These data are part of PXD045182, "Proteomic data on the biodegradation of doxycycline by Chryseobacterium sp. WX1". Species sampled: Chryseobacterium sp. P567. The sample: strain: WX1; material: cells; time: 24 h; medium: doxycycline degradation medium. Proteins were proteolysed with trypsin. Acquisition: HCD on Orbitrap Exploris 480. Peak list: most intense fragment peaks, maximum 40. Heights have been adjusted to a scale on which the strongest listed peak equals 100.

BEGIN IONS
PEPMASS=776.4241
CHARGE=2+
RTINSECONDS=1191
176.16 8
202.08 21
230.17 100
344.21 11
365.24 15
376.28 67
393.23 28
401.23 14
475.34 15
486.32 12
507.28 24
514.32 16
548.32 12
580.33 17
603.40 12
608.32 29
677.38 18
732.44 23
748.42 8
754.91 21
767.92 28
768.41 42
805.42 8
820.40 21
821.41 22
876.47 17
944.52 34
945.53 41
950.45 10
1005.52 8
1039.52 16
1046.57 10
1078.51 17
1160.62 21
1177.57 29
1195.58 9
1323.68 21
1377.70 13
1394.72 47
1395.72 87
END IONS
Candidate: not identified
Measured neutral mass: 1550.834 Da